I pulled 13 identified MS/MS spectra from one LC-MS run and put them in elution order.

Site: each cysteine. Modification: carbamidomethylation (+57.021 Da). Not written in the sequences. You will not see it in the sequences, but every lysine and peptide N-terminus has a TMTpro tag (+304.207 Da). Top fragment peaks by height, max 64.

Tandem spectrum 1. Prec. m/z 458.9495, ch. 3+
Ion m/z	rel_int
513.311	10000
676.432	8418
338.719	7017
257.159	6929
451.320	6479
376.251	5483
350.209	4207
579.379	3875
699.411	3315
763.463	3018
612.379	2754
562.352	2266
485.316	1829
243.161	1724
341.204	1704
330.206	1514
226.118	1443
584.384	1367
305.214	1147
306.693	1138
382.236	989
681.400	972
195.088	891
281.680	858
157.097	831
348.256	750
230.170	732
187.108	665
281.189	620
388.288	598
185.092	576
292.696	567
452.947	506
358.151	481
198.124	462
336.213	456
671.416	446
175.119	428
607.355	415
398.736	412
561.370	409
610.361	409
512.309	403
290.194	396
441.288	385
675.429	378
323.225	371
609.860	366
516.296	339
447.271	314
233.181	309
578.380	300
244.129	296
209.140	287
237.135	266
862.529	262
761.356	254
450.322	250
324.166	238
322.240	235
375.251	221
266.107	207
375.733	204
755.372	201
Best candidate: AHVSPQK
Estimated probability: 99%
Modifications: only the fixed ones
Backbone bonds with an ion: 6 of 6
From protein: Protein bassoon (Bsn, O88737)
Position in protein: 2829-2835
Stretches of unproven order: none
What each peak is: 451.320: y1, 579.379: y2, 290.194: y2++, 676.432: y3, 338.719: y3++, 763.463: y4, 382.236: y4++, 862.529: y5, 376.251: b1, 513.311: b2, 257.159: b2++, 612.379: b3, 306.693: b3++, 699.411: b4, 350.209: b4++, 398.736: b5++, 561.370: y2-H2O, 562.352: y2-NH3, 281.680: y2-NH3++, 330.206: y3-NH3++, 681.400: b4-H2O, 341.204: b4-H2O++, 348.256: a1, 485.316: a2, 584.384: a3, 671.416: a4, 452.947: parent-H2O+++, 157.097: int. SP-CO, 185.092: int. SP, 187.108: int. VS, 198.124: int. PQ-CO, 209.140: int. HV-CO, 226.118: int. PQ, 237.135: int. HV, 324.166: int. HVS, 305.214: whole tag

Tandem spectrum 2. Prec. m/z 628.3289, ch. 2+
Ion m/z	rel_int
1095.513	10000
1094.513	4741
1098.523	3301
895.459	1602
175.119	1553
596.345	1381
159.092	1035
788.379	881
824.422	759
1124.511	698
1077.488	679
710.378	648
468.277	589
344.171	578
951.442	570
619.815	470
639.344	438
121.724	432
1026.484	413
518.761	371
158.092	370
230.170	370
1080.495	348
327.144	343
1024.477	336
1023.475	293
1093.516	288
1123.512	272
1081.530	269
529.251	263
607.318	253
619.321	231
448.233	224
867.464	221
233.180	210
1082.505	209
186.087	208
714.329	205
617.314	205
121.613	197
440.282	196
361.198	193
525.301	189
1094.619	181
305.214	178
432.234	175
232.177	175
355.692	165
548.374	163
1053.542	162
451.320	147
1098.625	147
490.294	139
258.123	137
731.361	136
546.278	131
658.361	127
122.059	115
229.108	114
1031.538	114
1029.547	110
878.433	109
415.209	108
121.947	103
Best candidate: YGNANAWR
Estimated probability: 99%
Modifications: only the fixed ones
Backbone bonds with an ion: 7 of 7
From protein: Serine/threonine-protein phosphatase 6 catalytic subunit (Ppp6c, Q9CQR6)
Position in protein: 133-140
Stretches of unproven order: none
What each peak is: 175.119: y1, 361.198: y2, 432.234: y3, 546.278: y4, 617.314: y5, 731.361: y6, 788.379: y7, 468.277: b1, 525.301: b2, 639.344: b3, 710.378: b4, 824.422: b5, 895.459: b6, 1081.530: b7, 158.092: y1-NH3, 344.171: y2-NH3, 415.209: y3-NH3, 529.251: y4-NH3, 714.329: y6-NH3, 878.433: b6-NH3, 440.282: a1, 867.464: a6, 1053.542: a7, 619.321: parent-H2O++, 619.815: parent-NH3++, 159.092: imm(W), 305.214: whole tag

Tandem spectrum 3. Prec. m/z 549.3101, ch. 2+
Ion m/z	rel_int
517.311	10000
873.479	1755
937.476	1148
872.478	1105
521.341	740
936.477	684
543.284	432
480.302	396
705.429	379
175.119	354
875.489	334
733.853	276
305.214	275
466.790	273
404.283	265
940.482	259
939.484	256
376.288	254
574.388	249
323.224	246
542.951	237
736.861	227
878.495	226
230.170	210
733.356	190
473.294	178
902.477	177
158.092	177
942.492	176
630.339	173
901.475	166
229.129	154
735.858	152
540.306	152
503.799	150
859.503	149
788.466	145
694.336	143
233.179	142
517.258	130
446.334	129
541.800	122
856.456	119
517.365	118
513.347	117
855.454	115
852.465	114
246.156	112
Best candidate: VLGMM[Oxidation]AR
Estimated probability: 85%
Competing matches: VLGM[Oxidation]MAR (5%)
Modifications: oxidation on M5
Backbone bonds with an ion: 6 of 6
From protein: CCR4-NOT transcription complex subunit 1 (Cnot1, Q6ZQ08)
Position in protein: 293-299
Stretches of unproven order: none
What each peak is under the best match: 175.119: y1, 246.156: y2, 694.336: y6, 404.283: b1, 517.365: b2, 574.388: b3, 705.429: b4, 852.465: b5, 158.092: y1-NH3, 229.129: y2-NH3, 517.258: y5-CH4SO, 630.339: y6-CH4SO, 788.466: b5-CH4SO, 859.503: b6-CH4SO, 376.288: a1, 517.311: parent-CH4SO++, 540.306: parent-H2O++, 305.214: whole tag

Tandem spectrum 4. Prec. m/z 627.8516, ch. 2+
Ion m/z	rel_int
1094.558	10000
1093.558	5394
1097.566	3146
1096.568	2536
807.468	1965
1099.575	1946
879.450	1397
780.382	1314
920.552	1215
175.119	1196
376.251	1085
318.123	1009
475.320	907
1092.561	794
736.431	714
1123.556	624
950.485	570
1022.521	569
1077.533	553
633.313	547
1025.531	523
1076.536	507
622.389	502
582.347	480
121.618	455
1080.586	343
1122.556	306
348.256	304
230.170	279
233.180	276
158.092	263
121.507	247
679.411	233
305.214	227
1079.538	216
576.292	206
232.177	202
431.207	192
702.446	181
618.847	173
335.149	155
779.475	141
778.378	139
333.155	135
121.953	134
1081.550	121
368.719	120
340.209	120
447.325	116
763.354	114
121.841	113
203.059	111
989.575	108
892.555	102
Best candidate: AVFGGAICR
Estimated probability: 99%
Modifications: only the fixed ones
Backbone bonds with an ion: 8 of 8
From protein: Inositol polyphosphate-4-phosphatase type I A (Inpp4a, Q9EPW0)
Position in protein: 223-231
Stretches of unproven order: none
What each peak is: 175.119: y1, 335.149: y2, 576.292: y5, 633.313: y6, 780.382: y7, 879.450: y8, 376.251: b1, 475.320: b2, 622.389: b3, 679.411: b4, 736.431: b5, 807.468: b6, 920.552: b7, 1080.586: b8, 158.092: y1-NH3, 318.123: y2-NH3, 431.207: y3-NH3, 763.354: y7-NH3, 348.256: a1, 447.325: a2, 779.475: a6, 892.555: a7, 618.847: parent-H2O++, 333.155: int. FGGA, 305.214: whole tag

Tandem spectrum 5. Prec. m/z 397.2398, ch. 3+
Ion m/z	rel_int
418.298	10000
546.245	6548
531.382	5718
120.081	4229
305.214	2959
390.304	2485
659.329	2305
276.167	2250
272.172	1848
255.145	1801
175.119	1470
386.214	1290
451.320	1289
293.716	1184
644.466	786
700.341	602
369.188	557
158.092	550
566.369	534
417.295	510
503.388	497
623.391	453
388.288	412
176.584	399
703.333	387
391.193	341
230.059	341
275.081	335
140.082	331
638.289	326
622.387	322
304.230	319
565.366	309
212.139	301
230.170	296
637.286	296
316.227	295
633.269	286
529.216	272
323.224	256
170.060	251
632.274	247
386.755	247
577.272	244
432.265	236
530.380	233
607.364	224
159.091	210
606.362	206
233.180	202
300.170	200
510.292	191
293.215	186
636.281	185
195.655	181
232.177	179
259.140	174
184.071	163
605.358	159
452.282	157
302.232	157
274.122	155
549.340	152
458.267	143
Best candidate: LLLCNPR
Estimated probability: 99%
Modifications: only the fixed ones
Backbone bonds with an ion: 6 of 6
From protein: Neurofibromin (Nf1, Q04690)
Position in protein: 506-512
Stretches of unproven order: none
What each peak is: 175.119: y1, 272.172: y2, 386.214: y3, 546.245: y4, 659.329: y5, 418.298: b1, 531.382: b2, 644.466: b3, 158.092: y1-NH3, 255.145: y2-NH3, 369.188: y3-NH3, 529.216: y4-NH3, 390.304: a1, 503.388: a2, 274.122: int. LC, 275.081: int. CN, 305.214: whole tag

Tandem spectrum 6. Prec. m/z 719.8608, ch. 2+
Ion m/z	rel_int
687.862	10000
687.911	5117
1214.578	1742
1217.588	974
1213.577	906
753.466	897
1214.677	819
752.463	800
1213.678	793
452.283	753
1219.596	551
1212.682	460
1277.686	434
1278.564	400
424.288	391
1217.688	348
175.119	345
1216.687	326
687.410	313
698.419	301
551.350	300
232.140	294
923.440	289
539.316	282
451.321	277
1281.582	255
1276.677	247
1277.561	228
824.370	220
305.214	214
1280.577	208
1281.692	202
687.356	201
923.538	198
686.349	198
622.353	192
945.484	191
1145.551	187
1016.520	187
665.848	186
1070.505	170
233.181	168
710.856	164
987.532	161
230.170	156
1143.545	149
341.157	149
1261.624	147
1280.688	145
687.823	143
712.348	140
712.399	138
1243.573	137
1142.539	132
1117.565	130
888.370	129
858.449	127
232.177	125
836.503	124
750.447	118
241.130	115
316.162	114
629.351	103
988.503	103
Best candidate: FVFCSATM[Oxidation]R
Estimated probability: 90%
Modifications: oxidation on M8
Backbone bonds with an ion: 8 of 8
From protein: Protein SCAI (Scai, Q8C8N2)
Position in protein: 544-552
Stretches of unproven order: none
What each peak is: 175.119: y1, 888.370: y7, 452.283: b1, 551.350: b2, 698.419: b3, 858.449: b4, 945.484: b5, 1016.520: b6, 1117.565: b7, 824.370: y7-CH4SO, 923.440: y8-CH4SO, 424.288: a1, 687.862: parent-CH4SO++, 710.856: parent-H2O++, 305.214: whole tag

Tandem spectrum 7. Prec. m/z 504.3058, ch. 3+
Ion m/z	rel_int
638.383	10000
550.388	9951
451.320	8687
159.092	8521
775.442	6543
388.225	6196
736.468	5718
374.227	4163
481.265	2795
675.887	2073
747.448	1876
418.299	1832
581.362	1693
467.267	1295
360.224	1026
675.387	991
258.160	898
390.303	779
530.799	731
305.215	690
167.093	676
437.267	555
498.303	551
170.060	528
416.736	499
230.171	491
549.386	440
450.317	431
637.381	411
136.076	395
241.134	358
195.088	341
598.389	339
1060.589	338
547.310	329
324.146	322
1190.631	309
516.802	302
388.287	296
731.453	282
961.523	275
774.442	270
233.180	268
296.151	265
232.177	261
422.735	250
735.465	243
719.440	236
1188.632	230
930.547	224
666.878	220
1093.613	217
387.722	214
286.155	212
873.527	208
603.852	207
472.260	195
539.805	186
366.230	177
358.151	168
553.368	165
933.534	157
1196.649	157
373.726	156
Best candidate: IYGHWVK
Estimated probability: 85%
Competing matches: LYGHWVK (15%)
Modifications: only the fixed ones
Backbone bonds with an ion: 6 of 6
Stretches of unproven order: none
What each peak is under the best match: 451.320: y1, 550.388: y2, 736.468: y3, 873.527: y4, 437.267: y4++, 930.547: y5, 1093.613: y6, 547.310: y6++, 418.299: b1, 581.362: b2, 638.383: b3, 775.442: b4, 388.225: b4++, 961.523: b5, 481.265: b5++, 1060.589: b6, 530.799: b6++, 719.440: y3-NH3, 360.224: y3-NH3++, 472.260: b5-H2O++, 390.303: a1, 553.368: a2, 747.448: a4, 498.303: parent-H2O+++, 167.093: int. GH-CO, 195.088: int. GH, 258.160: int. WV-CO, 286.155: int. WV, 296.151: int. HW-CO, 324.146: int. HW, 358.151: int. YGH, 136.076: imm(Y), 159.092: imm(W), 305.215: whole tag

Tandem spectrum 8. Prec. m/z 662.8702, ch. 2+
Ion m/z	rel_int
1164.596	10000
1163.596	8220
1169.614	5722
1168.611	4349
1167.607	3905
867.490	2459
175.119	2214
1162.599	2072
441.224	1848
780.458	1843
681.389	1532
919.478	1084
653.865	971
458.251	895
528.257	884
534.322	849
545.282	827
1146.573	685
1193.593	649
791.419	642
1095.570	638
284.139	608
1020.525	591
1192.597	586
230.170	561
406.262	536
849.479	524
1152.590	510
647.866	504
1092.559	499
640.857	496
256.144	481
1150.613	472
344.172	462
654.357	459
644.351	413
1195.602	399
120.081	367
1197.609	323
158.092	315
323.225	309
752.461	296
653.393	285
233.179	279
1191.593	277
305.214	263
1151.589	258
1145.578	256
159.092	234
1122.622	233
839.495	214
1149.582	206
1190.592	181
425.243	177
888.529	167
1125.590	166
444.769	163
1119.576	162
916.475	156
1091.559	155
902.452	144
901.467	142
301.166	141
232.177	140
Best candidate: TQFVSPWR
Estimated probability: 99%
Modifications: only the fixed ones
Backbone bonds with an ion: 6 of 7
From protein: AP-3 complex subunit beta-1 (Ap3b1, Q9Z1T1)
Position in protein: 254-261
Stretches of unproven order: P6-W7
What each peak is: 175.119: y1, 458.251: y3, 545.282: y4, 644.351: y5, 791.419: y6, 919.478: y7, 406.262: b1, 534.322: b2, 681.389: b3, 780.458: b4, 867.490: b5, 1150.613: b7, 158.092: y1-NH3, 344.172: y2-NH3, 441.224: y3-NH3, 528.257: y4-NH3, 901.467: y7-H2O, 902.452: y7-NH3, 849.479: b5-H2O, 653.393: a3, 752.461: a4, 839.495: a5, 1122.622: a7, 653.865: parent-H2O++, 654.357: parent-NH3++, 120.081: imm(F), 159.092: imm(W), 305.214: whole tag

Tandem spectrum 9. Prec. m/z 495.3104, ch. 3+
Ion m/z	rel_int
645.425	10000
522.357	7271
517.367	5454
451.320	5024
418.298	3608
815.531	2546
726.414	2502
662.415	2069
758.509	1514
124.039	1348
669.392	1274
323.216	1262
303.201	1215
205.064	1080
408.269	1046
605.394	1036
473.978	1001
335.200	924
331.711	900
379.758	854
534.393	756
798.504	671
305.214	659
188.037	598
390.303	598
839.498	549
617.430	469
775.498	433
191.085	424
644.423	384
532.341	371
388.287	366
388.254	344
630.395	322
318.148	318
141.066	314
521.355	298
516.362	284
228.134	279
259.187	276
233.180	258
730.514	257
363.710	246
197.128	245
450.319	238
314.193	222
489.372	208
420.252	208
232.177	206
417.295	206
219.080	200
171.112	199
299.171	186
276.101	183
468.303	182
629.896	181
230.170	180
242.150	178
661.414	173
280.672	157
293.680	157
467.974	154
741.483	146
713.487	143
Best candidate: LVQLGM[Oxidation]AK
Estimated probability: 99%
Modifications: oxidation on M6
Backbone bonds with an ion: 7 of 7
From protein: Sacsin (Sacs, Q9JLC8)
Position in protein: 2150-2157
Stretches of unproven order: none
What each peak is: 451.320: y1, 522.357: y2, 669.392: y3, 335.200: y3++, 726.414: y4, 363.710: y4++, 839.498: y5, 420.252: y5++, 418.298: b1, 517.367: b2, 645.425: b3, 758.509: b4, 815.531: b5, 605.394: y3-CH4SO, 303.201: y3-CH4SO++, 662.415: y4-CH4SO, 331.711: y4-CH4SO++, 775.498: y5-CH4SO, 388.254: y5-CH4SO++, 741.483: b4-NH3, 798.504: b5-NH3, 390.303: a1, 489.372: a2, 617.430: a3, 730.514: a4, 473.978: parent-CH4SO+++, 171.112: int. LG, 191.085: int. M[Oxidation]A-CO, 205.064: int. GM[Oxidation], 219.080: int. M[Oxidation]A, 228.134: int. VQ, 242.150: int. QL, 276.101: int. GM[Oxidation]A, 299.171: int. QLG, 318.148: int. LGM[Oxidation], 305.214: whole tag

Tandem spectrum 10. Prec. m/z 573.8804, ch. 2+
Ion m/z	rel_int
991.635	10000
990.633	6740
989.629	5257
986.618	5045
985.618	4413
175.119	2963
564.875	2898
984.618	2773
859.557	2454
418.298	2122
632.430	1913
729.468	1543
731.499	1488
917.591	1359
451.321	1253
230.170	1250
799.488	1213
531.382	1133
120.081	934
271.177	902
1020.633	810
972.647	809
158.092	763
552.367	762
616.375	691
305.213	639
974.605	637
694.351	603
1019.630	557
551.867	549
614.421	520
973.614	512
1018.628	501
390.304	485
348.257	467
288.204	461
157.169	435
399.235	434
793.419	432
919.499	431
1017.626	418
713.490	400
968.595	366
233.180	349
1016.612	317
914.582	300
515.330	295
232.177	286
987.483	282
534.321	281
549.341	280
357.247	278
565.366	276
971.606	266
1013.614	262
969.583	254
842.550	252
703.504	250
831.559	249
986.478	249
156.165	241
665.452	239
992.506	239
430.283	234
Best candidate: LLTVQLR
Estimated probability: 98%
Modifications: only the fixed ones
Backbone bonds with an ion: 6 of 6
From protein: Apoptosis-associated speck-like protein containing a CARD (Pycard, Q9EPB4)
Position in protein: 27-33
Stretches of unproven order: none
What each peak is: 175.119: y1, 288.204: y2, 515.330: y4, 616.375: y5, 729.468: y6, 418.298: b1, 531.382: b2, 632.430: b3, 731.499: b4, 859.557: b5, 972.647: b6, 158.092: y1-NH3, 271.177: y2-NH3, 399.235: y3-NH3, 614.421: b3-H2O, 713.490: b4-H2O, 390.304: a1, 703.504: a4, 831.559: a5, 564.875: parent-H2O++, 565.366: parent-NH3++, 305.213: whole tag

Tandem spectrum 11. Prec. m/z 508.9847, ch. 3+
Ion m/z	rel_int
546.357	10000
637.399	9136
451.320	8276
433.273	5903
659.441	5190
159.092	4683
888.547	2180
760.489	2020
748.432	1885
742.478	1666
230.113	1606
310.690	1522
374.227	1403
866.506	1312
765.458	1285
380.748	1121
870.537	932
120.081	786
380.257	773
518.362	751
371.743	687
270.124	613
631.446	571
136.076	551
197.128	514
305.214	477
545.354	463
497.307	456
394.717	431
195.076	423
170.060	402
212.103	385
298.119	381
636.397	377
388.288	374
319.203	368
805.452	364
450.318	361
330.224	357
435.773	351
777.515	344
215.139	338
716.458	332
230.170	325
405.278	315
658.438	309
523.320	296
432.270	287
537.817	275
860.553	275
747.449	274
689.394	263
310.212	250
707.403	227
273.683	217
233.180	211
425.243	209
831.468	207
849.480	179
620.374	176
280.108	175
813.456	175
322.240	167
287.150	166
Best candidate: QLLTQWK
Estimated probability: 99%
Modifications: only the fixed ones
Backbone bonds with an ion: 6 of 6
Stretches of unproven order: none
What each peak is: 451.320: y1, 637.399: y2, 319.203: y2++, 765.458: y3, 866.506: y4, 433.273: b1, 546.357: b2, 659.441: b3, 760.489: b4, 888.547: b5, 620.374: y2-NH3, 310.690: y2-NH3++, 747.449: y3-H2O, 748.432: y3-NH3, 849.480: y4-NH3, 425.243: y4-NH3++, 742.478: b4-H2O, 870.537: b5-H2O, 405.278: a1, 518.362: a2, 631.446: a3, 860.553: a5, 197.128: int. LT-H2O, 212.103: int. TQ-H2O, 215.139: int. LT, 230.113: int. TQ, 159.092: imm(W), 305.214: whole tag

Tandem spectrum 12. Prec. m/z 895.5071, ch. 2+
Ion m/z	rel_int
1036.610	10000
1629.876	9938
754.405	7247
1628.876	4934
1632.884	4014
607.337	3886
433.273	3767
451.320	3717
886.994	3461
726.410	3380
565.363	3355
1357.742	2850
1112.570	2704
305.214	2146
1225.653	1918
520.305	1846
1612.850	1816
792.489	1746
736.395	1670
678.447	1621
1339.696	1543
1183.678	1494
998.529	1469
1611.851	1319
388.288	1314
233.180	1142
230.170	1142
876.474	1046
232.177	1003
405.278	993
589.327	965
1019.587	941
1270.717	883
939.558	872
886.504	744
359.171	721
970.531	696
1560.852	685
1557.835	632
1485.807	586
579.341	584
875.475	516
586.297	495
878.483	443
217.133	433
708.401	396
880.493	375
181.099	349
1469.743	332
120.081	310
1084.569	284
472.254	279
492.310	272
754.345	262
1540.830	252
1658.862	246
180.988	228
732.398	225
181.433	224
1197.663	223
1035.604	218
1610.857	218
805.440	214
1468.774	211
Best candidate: QSSFPFNLNK
Estimated probability: 99%
Modifications: only the fixed ones
Backbone bonds with an ion: 9 of 9
From protein: Serine/threonine-protein phosphatase 2A 56 kDa regulatory subunit (Ppp2r5d, Q7TNL5)
Position in protein: 80-89
Stretches of unproven order: none
What each peak is: 451.320: y1, 565.363: y2, 678.447: y3, 792.489: y4, 939.558: y5, 1036.610: y6, 1183.678: y7, 1270.717: y8, 1357.742: y9, 433.273: b1, 520.305: b2, 607.337: b3, 754.405: b4, 998.529: b6, 1112.570: b7, 1225.653: b8, 1339.696: b9, 1019.587: y6-NH3, 589.327: b3-H2O, 736.395: b4-H2O, 405.278: a1, 492.310: a2, 579.341: a3, 726.410: a4, 970.531: a6, 1084.569: a7, 1197.663: a8, 886.504: parent-H2O++, 886.994: parent-NH3++, 359.171: int. PFN, 472.254: int. PFNL, 586.297: int. PFNLN, 120.081: imm(F), 305.214: whole tag

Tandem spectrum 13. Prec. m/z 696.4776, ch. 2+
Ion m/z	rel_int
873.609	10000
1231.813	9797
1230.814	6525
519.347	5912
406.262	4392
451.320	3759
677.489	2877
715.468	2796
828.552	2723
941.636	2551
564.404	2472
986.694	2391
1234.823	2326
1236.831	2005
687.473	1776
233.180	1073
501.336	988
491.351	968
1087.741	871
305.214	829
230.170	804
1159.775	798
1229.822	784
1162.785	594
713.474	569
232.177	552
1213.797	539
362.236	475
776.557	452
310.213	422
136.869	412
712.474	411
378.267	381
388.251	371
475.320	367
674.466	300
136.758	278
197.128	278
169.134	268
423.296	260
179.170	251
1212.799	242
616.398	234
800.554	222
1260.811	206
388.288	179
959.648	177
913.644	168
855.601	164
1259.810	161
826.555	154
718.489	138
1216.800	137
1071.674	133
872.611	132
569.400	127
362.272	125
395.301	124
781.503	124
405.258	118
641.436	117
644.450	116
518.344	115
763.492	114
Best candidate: TLPVLLK
Estimated probability: 98%
Modifications: only the fixed ones
Backbone bonds with an ion: 6 of 6
From protein: Lysosomal-trafficking regulator (Lyst, P97412)
Position in protein: 780-786
Stretches of unproven order: none
What each peak is: 451.320: y1, 564.404: y2, 677.489: y3, 776.557: y4, 873.609: y5, 986.694: y6, 406.262: b1, 519.347: b2, 616.398: b3, 715.468: b4, 828.552: b5, 941.636: b6, 501.336: b2-H2O, 378.267: a1, 491.351: a2, 800.554: a5, 913.644: a6, 687.473: parent-H2O++, 169.134: int. PV-CO, 197.128: int. PV, 310.213: int. LPV, 423.296: int. LPVL, 305.214: whole tag

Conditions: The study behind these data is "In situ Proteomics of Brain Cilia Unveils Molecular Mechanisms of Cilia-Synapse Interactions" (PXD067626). Species: Mus musculus. Cleavage enzyme: trypsin. Ion dissociation was performed by HCD.